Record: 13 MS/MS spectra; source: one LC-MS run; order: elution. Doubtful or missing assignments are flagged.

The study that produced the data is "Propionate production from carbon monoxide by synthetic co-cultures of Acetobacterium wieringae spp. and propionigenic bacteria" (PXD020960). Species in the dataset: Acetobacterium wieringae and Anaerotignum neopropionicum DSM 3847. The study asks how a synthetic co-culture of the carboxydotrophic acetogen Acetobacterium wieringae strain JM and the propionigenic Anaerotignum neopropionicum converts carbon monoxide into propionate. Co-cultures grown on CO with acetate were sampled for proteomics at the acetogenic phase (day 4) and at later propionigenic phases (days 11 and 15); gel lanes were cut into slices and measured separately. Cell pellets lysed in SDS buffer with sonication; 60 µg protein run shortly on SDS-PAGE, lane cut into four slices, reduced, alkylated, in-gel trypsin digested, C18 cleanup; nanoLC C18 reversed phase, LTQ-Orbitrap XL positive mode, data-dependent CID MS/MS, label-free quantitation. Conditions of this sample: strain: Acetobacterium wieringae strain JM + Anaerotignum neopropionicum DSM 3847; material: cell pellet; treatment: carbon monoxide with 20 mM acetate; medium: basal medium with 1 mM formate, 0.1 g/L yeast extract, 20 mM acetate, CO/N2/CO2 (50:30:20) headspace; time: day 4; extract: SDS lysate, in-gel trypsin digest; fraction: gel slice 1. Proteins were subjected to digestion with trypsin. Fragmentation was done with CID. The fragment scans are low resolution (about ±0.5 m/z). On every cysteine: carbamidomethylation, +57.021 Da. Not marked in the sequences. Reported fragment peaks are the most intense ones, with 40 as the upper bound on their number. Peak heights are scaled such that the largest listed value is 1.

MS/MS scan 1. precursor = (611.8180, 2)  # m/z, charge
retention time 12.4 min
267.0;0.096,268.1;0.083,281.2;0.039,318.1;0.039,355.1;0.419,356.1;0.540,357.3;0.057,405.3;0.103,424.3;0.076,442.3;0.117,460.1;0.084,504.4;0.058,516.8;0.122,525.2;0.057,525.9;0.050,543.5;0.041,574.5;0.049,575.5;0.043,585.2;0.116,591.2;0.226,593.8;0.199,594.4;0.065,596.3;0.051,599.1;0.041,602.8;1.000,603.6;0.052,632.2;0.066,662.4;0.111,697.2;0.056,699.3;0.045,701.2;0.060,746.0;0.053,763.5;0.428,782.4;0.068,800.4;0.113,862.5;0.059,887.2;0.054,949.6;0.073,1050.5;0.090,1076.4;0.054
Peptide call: TATSVTASVSGNK (0.99)
Modified residues: none | Mass error: +1.1 ppm | Bonds covered: 10 of 12
Assignments:
267.0;0.096 [n/a],268.1;0.083 [n/a],281.2;0.039 [n/a],318.1;0.039 [y3],355.1;0.419 [n/a],356.1;0.540 [n/a],357.3;0.057 [n/a],405.3;0.103 [y4],424.3;0.076 [n/a],442.3;0.117 [b5-H2O],460.1;0.084 [b5],504.4;0.058 [y5],516.8;0.122 [y11-H2O++],525.2;0.057 [n/a],525.9;0.050 [y11++],543.5;0.041 [b6-H2O],574.5;0.049 [n/a],575.5;0.043 [n/a],585.2;0.116 [n/a],591.2;0.226 [y6],593.8;0.199 [n/a],594.4;0.065 [n/a],596.3;0.051 [n/a],599.1;0.041 [n/a],602.8;1.000 [p-H2O++],603.6;0.052 [n/a],632.2;0.066 [b7],662.4;0.111 [y7],697.2;0.056 [n/a],699.3;0.045 [n/a],701.2;0.060 [n/a],746.0;0.053 [n/a],763.5;0.428 [y8],782.4;0.068 [n/a],800.4;0.113 [b9-H2O],862.5;0.059 [y9],887.2;0.054 [n/a],949.6;0.073 [y10],1050.5;0.090 [y11],1076.4;0.054 [b12]

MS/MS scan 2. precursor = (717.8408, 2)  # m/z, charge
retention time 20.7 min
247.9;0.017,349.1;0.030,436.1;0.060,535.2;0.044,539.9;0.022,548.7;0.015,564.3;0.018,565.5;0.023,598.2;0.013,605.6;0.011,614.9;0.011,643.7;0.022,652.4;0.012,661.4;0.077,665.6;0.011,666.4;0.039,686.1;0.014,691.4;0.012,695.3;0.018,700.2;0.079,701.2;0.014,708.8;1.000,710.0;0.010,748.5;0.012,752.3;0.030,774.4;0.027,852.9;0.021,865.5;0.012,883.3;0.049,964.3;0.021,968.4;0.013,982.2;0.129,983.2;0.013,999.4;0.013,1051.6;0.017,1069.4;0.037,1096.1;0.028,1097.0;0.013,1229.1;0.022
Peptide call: QPLKDTGCVSCGL (0.99)
Modified residues: only the fixed ones | Mass error: +1.9 ppm | Bonds covered: 4 of 12
Assignments:
247.9;0.017 [n/a],349.1;0.030 [y3],436.1;0.060 [y4],535.2;0.044 [y5],539.9;0.022 [n/a],548.7;0.015 [n/a],564.3;0.018 [b5-H2O],565.5;0.023 [n/a],598.2;0.013 [n/a],605.6;0.011 [n/a],614.9;0.011 [n/a],643.7;0.022 [n/a],652.4;0.012 [n/a],661.4;0.077 [n/a],665.6;0.011 [n/a],666.4;0.039 [b6-NH3],686.1;0.014 [n/a],691.4;0.012 [n/a],695.3;0.018 [n/a],700.2;0.079 [n/a],701.2;0.014 [n/a],708.8;1.000 [p-H2O++],710.0;0.010 [n/a],748.5;0.012 [n/a],752.3;0.030 [y7],774.4;0.027 [n/a],852.9;0.021 [n/a],865.5;0.012 [n/a],883.3;0.049 [b8-NH3],964.3;0.021 [n/a],968.4;0.013 [n/a],982.2;0.129 [b9-NH3],983.2;0.013 [b9-NH3 isotope],999.4;0.013 [b9],1051.6;0.017 [n/a],1069.4;0.037 [b10-NH3],1096.1;0.028 [n/a],1097.0;0.013 [n/a],1229.1;0.022 [n/a]

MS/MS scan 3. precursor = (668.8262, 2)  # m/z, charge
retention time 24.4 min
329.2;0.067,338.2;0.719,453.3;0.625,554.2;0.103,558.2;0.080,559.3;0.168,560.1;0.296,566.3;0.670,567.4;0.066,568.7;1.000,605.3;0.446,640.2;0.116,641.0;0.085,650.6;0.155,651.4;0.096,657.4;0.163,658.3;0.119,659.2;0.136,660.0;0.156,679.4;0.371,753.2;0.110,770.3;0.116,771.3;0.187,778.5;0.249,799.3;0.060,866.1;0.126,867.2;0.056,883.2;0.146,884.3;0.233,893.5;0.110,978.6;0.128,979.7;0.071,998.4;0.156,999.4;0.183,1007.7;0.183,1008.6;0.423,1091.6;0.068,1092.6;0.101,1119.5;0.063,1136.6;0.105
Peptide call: AEQN[Deamidated]DVIIDYR (0.98)
Modified residues: deamidation on N4 | Mass error: +5.4 ppm | Bonds covered: 8 of 10
Assignments:
329.2;0.067 [b3],338.2;0.719 [y2],453.3;0.625 [y3],554.2;0.103 [n/a],558.2;0.080 [n/a],559.3;0.168 [b5],560.1;0.296 [n/a],566.3;0.670 [y4],567.4;0.066 [y4 isotope],568.7;1.000 [y9++],605.3;0.446 [n/a],640.2;0.116 [b6-H2O],641.0;0.085 [n/a],650.6;0.155 [n/a],651.4;0.096 [n/a],657.4;0.163 [n/a],658.3;0.119 [n/a],659.2;0.136 [n/a],660.0;0.156 [p-H2O++],679.4;0.371 [y5],753.2;0.110 [n/a],770.3;0.116 [n/a],771.3;0.187 [b7],778.5;0.249 [y6],799.3;0.060 [n/a],866.1;0.126 [n/a],867.2;0.056 [n/a],883.2;0.146 [n/a],884.3;0.233 [n/a],893.5;0.110 [y7],978.6;0.128 [n/a],979.7;0.071 [n/a],998.4;0.156 [n/a],999.4;0.183 [b9],1007.7;0.183 [n/a],1008.6;0.423 [y8],1091.6;0.068 [n/a],1092.6;0.101 [n/a],1119.5;0.063 [y9-NH3],1136.6;0.105 [y9]

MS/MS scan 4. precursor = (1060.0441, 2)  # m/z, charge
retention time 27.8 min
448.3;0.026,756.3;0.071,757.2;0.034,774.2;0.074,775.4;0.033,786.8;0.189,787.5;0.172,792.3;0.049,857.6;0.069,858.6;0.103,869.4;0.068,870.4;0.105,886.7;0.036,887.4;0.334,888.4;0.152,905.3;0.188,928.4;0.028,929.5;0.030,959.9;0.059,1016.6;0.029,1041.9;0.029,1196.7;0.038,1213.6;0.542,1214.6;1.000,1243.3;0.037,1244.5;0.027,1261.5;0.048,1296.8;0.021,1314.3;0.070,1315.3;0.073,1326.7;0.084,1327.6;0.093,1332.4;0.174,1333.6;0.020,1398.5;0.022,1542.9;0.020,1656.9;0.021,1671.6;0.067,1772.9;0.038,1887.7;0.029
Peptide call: TVYVNGSAIPTSAAPEITN[Deamidated]GR (0.98)
Modified residues: deamidation on N19 | Mass error: +6.8 ppm | Bonds covered: 13 of 20
Assignments:
448.3;0.026 [y4],756.3;0.071 [n/a],757.2;0.034 [n/a],774.2;0.074 [b8-H2O],775.4;0.033 [n/a],786.8;0.189 [n/a],787.5;0.172 [n/a],792.3;0.049 [b8],857.6;0.069 [n/a],858.6;0.103 [y8],869.4;0.068 [y18-H2O++],870.4;0.105 [n/a],886.7;0.036 [n/a],887.4;0.334 [b9-H2O],888.4;0.152 [n/a],905.3;0.188 [b9],928.4;0.028 [n/a],929.5;0.030 [y9],959.9;0.059 [y19++],1016.6;0.029 [y10],1041.9;0.029 [n/a],1196.7;0.038 [y12-H2O],1213.6;0.542 [n/a],1214.6;1.000 [y12],1243.3;0.037 [n/a],1244.5;0.027 [n/a],1261.5;0.048 [b13],1296.8;0.021 [n/a],1314.3;0.070 [n/a],1315.3;0.073 [n/a],1326.7;0.084 [n/a],1327.6;0.093 [y13],1332.4;0.174 [b14],1333.6;0.020 [b14 isotope],1398.5;0.022 [y14],1542.9;0.020 [y16],1656.9;0.021 [y17],1671.6;0.067 [b17],1772.9;0.038 [b18],1887.7;0.029 [b19]

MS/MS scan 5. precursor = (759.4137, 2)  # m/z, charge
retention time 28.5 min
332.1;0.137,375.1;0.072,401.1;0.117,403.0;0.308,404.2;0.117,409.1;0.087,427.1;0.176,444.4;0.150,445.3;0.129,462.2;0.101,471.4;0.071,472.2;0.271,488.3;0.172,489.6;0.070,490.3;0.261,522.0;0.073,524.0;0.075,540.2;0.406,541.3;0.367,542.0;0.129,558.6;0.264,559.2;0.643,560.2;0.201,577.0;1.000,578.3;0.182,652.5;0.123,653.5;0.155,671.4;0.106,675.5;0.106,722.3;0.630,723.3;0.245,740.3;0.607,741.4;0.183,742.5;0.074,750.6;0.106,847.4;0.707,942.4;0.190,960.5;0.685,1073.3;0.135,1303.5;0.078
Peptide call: TLTEIIN[Deamidated]GVGDGTVK (0.80)
Assignments:
332.1;0.137 [n/a],375.1;0.072 [n/a],401.1;0.117 [n/a],403.0;0.308 [n/a],404.2;0.117 [n/a],409.1;0.087 [n/a],427.1;0.176 [b4-H2O],444.4;0.150 [n/a],445.3;0.129 [n/a],462.2;0.101 [n/a],471.4;0.071 [n/a],472.2;0.271 [n/a],488.3;0.172 [n/a],489.6;0.070 [n/a],490.3;0.261 [n/a],522.0;0.073 [n/a],524.0;0.075 [n/a],540.2;0.406 [b5-H2O],541.3;0.367 [n/a],542.0;0.129 [n/a],558.6;0.264 [b5],559.2;0.643 [y6-NH3],560.2;0.201 [y6-NH3 isotope],577.0;1.000 [n/a],578.3;0.182 [n/a],652.5;0.123 [y13++],653.5;0.155 [b6-H2O],671.4;0.106 [b6],675.5;0.106 [y7],722.3;0.630 [n/a],723.3;0.245 [n/a],740.3;0.607 [n/a],741.4;0.183 [n/a],742.5;0.074 [n/a],750.6;0.106 [p-H2O++],847.4;0.707 [y9],942.4;0.190 [b9 or y10-H2O],960.5;0.685 [y10],1073.3;0.135 [y11],1303.5;0.078 [y13]

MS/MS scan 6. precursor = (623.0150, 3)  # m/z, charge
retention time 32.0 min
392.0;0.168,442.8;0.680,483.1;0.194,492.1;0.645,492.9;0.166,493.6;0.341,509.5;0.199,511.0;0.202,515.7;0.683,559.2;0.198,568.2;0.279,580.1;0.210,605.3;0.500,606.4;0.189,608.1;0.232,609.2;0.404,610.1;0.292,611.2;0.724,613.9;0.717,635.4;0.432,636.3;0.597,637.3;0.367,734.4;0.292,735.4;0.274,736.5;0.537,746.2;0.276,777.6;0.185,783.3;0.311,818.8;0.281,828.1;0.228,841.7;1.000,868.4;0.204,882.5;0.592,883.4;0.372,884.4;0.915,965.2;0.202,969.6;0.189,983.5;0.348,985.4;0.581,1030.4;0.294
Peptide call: VLSNGALGAVTPVLQADNK (0.85)
Modified residues: none | Mass error: +1.1 ppm | Bonds covered: 5 of 18
Assignments:
392.0;0.168 [b9++],442.8;0.680 [y8++],483.1;0.194 [n/a],492.1;0.645 [b11++],492.9;0.166 [n/a],493.6;0.341 [y9++],509.5;0.199 [n/a],511.0;0.202 [n/a],515.7;0.683 [n/a],559.2;0.198 [n/a],568.2;0.279 [n/a],580.1;0.210 [n/a],605.3;0.500 [n/a],606.4;0.189 [n/a],608.1;0.232 [n/a],609.2;0.404 [n/a],610.1;0.292 [n/a],611.2;0.724 [n/a],613.9;0.717 [n/a],635.4;0.432 [n/a],636.3;0.597 [n/a],637.3;0.367 [n/a],734.4;0.292 [n/a],735.4;0.274 [n/a],736.5;0.537 [n/a],746.2;0.276 [b16++],777.6;0.185 [n/a],783.3;0.311 [b9],818.8;0.281 [n/a],828.1;0.228 [y17++],841.7;1.000 [n/a],868.4;0.204 [n/a],882.5;0.592 [b10],883.4;0.372 [b10 isotope],884.4;0.915 [y8],965.2;0.202 [n/a],969.6;0.189 [n/a],983.5;0.348 [b11],985.4;0.581 [y9],1030.4;0.294 [n/a]

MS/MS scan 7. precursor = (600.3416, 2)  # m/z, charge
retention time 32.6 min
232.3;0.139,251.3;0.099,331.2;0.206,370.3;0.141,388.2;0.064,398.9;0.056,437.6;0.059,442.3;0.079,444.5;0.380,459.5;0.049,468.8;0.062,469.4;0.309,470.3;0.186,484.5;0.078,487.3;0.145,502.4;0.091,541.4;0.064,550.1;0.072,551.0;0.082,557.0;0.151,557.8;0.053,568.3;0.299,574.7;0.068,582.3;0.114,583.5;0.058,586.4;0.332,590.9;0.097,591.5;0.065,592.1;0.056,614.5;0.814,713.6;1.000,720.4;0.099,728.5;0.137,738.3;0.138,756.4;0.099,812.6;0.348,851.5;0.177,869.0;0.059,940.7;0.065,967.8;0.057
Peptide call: SN[Deamidated]GQVVGLLVGR (0.95)
Modified residues: deamidation on N2 | Mass error: +1.4 ppm | Bonds covered: 8 of 11
Assignments:
232.3;0.139 [y2],251.3;0.099 [n/a],331.2;0.206 [y3],370.3;0.141 [b4-H2O],388.2;0.064 [b4],398.9;0.056 [n/a],437.6;0.059 [n/a],442.3;0.079 [n/a],444.5;0.380 [y4],459.5;0.049 [a5],468.8;0.062 [n/a],469.4;0.309 [b5-H2O],470.3;0.186 [n/a],484.5;0.078 [n/a],487.3;0.145 [b5],502.4;0.091 [n/a],541.4;0.064 [n/a],550.1;0.072 [n/a],551.0;0.082 [n/a],557.0;0.151 [y11++],557.8;0.053 [n/a],568.3;0.299 [b6-H2O],574.7;0.068 [n/a],582.3;0.114 [n/a],583.5;0.058 [n/a],586.4;0.332 [b6],590.9;0.097 [n/a],591.5;0.065 [p-H2O++],592.1;0.056 [n/a],614.5;0.814 [y6],713.6;1.000 [y7],720.4;0.099 [n/a],728.5;0.137 [a8],738.3;0.138 [b8-H2O],756.4;0.099 [b8],812.6;0.348 [y8],851.5;0.177 [b9-H2O],869.0;0.059 [n/a],940.7;0.065 [y9],967.8;0.057 [n/a]

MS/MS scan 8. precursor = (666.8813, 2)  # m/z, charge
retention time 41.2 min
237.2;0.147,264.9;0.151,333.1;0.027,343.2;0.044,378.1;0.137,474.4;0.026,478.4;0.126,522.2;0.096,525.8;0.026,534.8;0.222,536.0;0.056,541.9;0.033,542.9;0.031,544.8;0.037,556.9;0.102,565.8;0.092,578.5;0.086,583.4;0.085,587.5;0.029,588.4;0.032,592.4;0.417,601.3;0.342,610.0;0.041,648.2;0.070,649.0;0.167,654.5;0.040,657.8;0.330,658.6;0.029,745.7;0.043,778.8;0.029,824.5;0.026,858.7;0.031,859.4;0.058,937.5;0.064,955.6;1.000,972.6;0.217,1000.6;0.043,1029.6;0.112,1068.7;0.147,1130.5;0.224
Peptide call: TYLPLRDLGTAL (0.99)
Modified residues: none | Mass error: +2.4 ppm | Bonds covered: 9 of 11
Assignments:
237.2;0.147 [a2],264.9;0.151 [b2],333.1;0.027 [n/a],343.2;0.044 [y4-H2O],378.1;0.137 [b3],474.4;0.026 [y5],478.4;0.126 [y9++],522.2;0.096 [n/a],525.8;0.026 [y10-H2O++],534.8;0.222 [y10++],536.0;0.056 [n/a],541.9;0.033 [n/a],542.9;0.031 [n/a],544.8;0.037 [n/a],556.9;0.102 [n/a],565.8;0.092 [b10++],578.5;0.086 [n/a],583.4;0.085 [n/a],587.5;0.029 [n/a],588.4;0.032 [b5],592.4;0.417 [b11-H2O++],601.3;0.342 [b11++],610.0;0.041 [n/a],648.2;0.070 [n/a],649.0;0.167 [n/a],654.5;0.040 [n/a],657.8;0.330 [p-H2O++],658.6;0.029 [n/a],745.7;0.043 [n/a],778.8;0.029 [n/a],824.5;0.026 [n/a],858.7;0.031 [y8],859.4;0.058 [b7],937.5;0.064 [y9-H2O],955.6;1.000 [y9],972.6;0.217 [b8],1000.6;0.043 [n/a],1029.6;0.112 [b9],1068.7;0.147 [y10],1130.5;0.224 [b10]

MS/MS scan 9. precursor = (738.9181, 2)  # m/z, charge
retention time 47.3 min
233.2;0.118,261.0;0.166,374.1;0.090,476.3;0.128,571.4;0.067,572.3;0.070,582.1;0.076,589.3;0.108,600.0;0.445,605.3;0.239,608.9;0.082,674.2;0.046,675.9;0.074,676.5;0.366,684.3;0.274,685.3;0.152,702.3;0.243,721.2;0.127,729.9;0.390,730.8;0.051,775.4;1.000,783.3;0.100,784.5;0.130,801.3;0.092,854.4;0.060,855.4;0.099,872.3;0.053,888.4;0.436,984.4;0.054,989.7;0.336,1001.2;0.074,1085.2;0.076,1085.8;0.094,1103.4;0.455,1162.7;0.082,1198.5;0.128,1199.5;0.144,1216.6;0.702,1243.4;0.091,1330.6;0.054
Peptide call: FILNTIVAEELSK (0.99)
Modified residues: none | Mass error: -1.3 ppm | Bonds covered: 10 of 12
Assignments:
233.2;0.118 [a2],261.0;0.166 [b2],374.1;0.090 [b3],476.3;0.128 [y4],571.4;0.067 [b5-H2O],572.3;0.070 [b5-NH3],582.1;0.076 [n/a],589.3;0.108 [b5],600.0;0.445 [y11-H2O++],605.3;0.239 [y5],608.9;0.082 [y11++],674.2;0.046 [a6],675.9;0.074 [n/a],676.5;0.366 [y6],684.3;0.274 [b6-H2O],685.3;0.152 [n/a],702.3;0.243 [b6],721.2;0.127 [n/a],729.9;0.390 [p-H2O++],730.8;0.051 [n/a],775.4;1.000 [y7],783.3;0.100 [b7-H2O],784.5;0.130 [b7-NH3],801.3;0.092 [b7],854.4;0.060 [b8-H2O],855.4;0.099 [b8-NH3],872.3;0.053 [b8],888.4;0.436 [y8],984.4;0.054 [b9-NH3],989.7;0.336 [y9],1001.2;0.074 [b9],1085.2;0.076 [n/a],1085.8;0.094 [n/a],1103.4;0.455 [y10],1162.7;0.082 [n/a],1198.5;0.128 [y11-H2O],1199.5;0.144 [y11-NH3],1216.6;0.702 [y11],1243.4;0.091 [b11],1330.6;0.054 [b12]

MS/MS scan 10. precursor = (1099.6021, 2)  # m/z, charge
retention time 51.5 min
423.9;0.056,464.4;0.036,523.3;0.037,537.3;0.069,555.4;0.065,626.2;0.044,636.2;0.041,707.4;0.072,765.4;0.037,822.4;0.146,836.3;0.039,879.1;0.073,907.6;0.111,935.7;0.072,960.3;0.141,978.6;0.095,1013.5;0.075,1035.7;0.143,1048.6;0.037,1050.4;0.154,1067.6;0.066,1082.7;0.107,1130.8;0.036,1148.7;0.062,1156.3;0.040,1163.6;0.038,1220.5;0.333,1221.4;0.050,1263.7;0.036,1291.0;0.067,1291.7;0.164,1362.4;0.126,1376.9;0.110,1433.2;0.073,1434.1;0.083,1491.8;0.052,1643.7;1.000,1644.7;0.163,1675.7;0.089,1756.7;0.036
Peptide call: TAVGLLPIAAAGIDIDALM[Oxidation]DGGK (0.90)
Modified residues: oxidation on M19 | Mass error: +10.6 ppm | Bonds covered: 14 of 22
Assignments:
423.9;0.056 [n/a],464.4;0.036 [n/a],523.3;0.037 [y5],537.3;0.069 [b6-H2O],555.4;0.065 [b6],626.2;0.044 [n/a],636.2;0.041 [y6],707.4;0.072 [y7],765.4;0.037 [b8],822.4;0.146 [y8],836.3;0.039 [b9],879.1;0.073 [y18++],907.6;0.111 [b10],935.7;0.072 [n/a],960.3;0.141 [n/a],978.6;0.095 [b11],1013.5;0.075 [y21++],1035.7;0.143 [b12],1048.6;0.037 [n/a],1050.4;0.154 [y10],1067.6;0.066 [n/a],1082.7;0.107 [n/a],1130.8;0.036 [b13-H2O],1148.7;0.062 [b13],1156.3;0.040 [n/a],1163.6;0.038 [y11],1220.5;0.333 [y12],1221.4;0.050 [y12 isotope],1263.7;0.036 [b14],1291.0;0.067 [n/a],1291.7;0.164 [y13],1362.4;0.126 [y14],1376.9;0.110 [b15],1433.2;0.073 [n/a],1434.1;0.083 [n/a],1491.8;0.052 [b16],1643.7;1.000 [y17],1644.7;0.163 [y17 isotope],1675.7;0.089 [b18],1756.7;0.036 [n/a]

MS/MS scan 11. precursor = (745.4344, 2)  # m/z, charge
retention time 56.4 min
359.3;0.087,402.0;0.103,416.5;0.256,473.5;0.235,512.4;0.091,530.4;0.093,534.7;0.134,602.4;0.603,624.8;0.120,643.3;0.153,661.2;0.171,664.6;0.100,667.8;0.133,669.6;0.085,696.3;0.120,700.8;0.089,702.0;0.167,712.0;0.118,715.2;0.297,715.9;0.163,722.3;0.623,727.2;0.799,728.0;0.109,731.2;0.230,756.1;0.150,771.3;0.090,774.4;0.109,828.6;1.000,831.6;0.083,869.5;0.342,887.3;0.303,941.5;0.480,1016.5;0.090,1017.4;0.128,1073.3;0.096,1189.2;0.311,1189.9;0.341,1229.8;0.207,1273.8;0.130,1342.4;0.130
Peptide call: EGIFTIILEGGVIK isolated at M+1 (0.90)
Modified residues: none | Bonds covered: 9 of 13
Assignments:
359.3;0.087 [y3],402.0;0.103 [n/a],416.5;0.256 [y4],473.5;0.235 [y5],512.4;0.091 [n/a],530.4;0.093 [b5-H2O],534.7;0.134 [n/a],602.4;0.603 [y6],624.8;0.120 [n/a],643.3;0.153 [b6-H2O],661.2;0.171 [n/a],664.6;0.100 [n/a],667.8;0.133 [n/a],669.6;0.085 [n/a],696.3;0.120 [n/a],700.8;0.089 [n/a],702.0;0.167 [n/a],712.0;0.118 [n/a],715.2;0.297 [n/a],715.9;0.163 [n/a],722.3;0.623 [n/a],727.2;0.799 [n/a],728.0;0.109 [n/a],731.2;0.230 [n/a],756.1;0.150 [n/a],771.3;0.090 [n/a],774.4;0.109 [b7],828.6;1.000 [y8],831.6;0.083 [n/a],869.5;0.342 [b8-H2O],887.3;0.303 [b8],941.5;0.480 [y9],1016.5;0.090 [b9],1017.4;0.128 [n/a],1073.3;0.096 [n/a],1189.2;0.311 [n/a],1189.9;0.341 [y11],1229.8;0.207 [b12],1273.8;0.130 [n/a],1342.4;0.130 [n/a]

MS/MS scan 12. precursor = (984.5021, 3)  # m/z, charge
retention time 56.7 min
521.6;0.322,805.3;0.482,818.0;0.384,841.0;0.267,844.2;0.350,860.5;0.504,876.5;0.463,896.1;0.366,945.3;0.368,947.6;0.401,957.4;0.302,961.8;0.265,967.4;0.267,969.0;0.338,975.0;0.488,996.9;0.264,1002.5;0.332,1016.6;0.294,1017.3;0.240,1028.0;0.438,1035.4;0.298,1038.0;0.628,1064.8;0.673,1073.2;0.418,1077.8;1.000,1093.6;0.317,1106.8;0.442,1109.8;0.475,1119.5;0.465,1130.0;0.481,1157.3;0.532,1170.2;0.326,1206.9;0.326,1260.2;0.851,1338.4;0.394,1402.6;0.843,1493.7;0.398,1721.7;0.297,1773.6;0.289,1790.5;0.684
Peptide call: AALNEITSTLSNTMTEINVAAGQVDMGAK isolated at M+1 (0.90)
Modified residues: none | Bonds covered: 9 of 28
Assignments:
521.6;0.322 [n/a],805.3;0.482 [y8],818.0;0.384 [y16++],841.0;0.267 [n/a],844.2;0.350 [n/a],860.5;0.504 [n/a],876.5;0.463 [y9],896.1;0.366 [b17++],945.3;0.368 [n/a],947.6;0.401 [y10],957.4;0.302 [n/a],961.8;0.265 [n/a],967.4;0.267 [n/a],969.0;0.338 [y19++],975.0;0.488 [n/a],996.9;0.264 [n/a],1002.5;0.332 [b19++],1016.6;0.294 [y20-H2O++],1017.3;0.240 [y20-NH3++],1028.0;0.438 [n/a],1035.4;0.298 [n/a],1038.0;0.628 [b20++],1064.8;0.673 [n/a],1073.2;0.418 [n/a],1077.8;1.000 [n/a],1093.6;0.317 [n/a],1106.8;0.442 [n/a],1109.8;0.475 [n/a],1119.5;0.465 [y22++],1130.0;0.481 [n/a],1157.3;0.532 [b23-H2O++],1170.2;0.326 [y23++],1206.9;0.326 [n/a],1260.2;0.851 [n/a],1338.4;0.394 [b26++],1402.6;0.843 [y14 or b28++],1493.7;0.398 [n/a],1721.7;0.297 [n/a],1773.6;0.289 [n/a],1790.5;0.684 [n/a]

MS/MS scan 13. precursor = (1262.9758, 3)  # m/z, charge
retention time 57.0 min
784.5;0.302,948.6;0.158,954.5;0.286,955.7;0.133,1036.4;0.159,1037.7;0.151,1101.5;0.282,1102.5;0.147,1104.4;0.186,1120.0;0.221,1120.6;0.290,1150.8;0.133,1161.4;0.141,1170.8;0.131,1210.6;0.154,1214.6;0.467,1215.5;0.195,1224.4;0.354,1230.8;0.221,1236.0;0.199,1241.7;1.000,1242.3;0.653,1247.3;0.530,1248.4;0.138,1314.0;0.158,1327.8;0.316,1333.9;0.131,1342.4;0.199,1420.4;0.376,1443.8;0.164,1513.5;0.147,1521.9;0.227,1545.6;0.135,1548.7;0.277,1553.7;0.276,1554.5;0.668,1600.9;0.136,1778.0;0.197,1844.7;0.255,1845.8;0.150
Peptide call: SAYSSGKPAVGVGN[Deamidated]GNTPALIDESADILM[Oxidation]AVNSVIHSK (0.55) / SAYSSGKPAVGVGNGN[Deamidated]TPALIDESADILM[Oxidation]AVNSVIHSK (0.20)
Positional isomers that this scan does not fully resolve.
Assignments, taking the likeliest candidate:
784.5;0.302 [y7],948.6;0.158 [b10],954.5;0.286 [y9],955.7;0.133 [n/a],1036.4;0.159 [y31+++ or y19++],1037.7;0.151 [n/a],1101.5;0.282 [y10],1102.5;0.147 [y10 isotope],1104.4;0.186 [b12],1120.0;0.221 [y21++],1120.6;0.290 [n/a],1150.8;0.133 [n/a],1161.4;0.141 [b13],1170.8;0.131 [y22++],1210.6;0.154 [y36+++],1214.6;0.467 [y11],1215.5;0.195 [y11 isotope],1224.4;0.354 [n/a],1230.8;0.221 [b26++],1236.0;0.199 [n/a],1241.7;1.000 [n/a],1242.3;0.653 [n/a],1247.3;0.530 [n/a],1248.4;0.138 [n/a],1314.0;0.158 [y25++],1327.8;0.316 [y12],1333.9;0.131 [n/a],1342.4;0.199 [y26++],1420.4;0.376 [y28++],1443.8;0.164 [b30-H2O++],1513.5;0.147 [y14],1521.9;0.227 [n/a],1545.6;0.135 [n/a],1548.7;0.277 [b17],1553.7;0.276 [y31++],1554.5;0.668 [n/a],1600.9;0.136 [y15],1778.0;0.197 [n/a],1844.7;0.255 [y17],1845.8;0.150 [y17 isotope]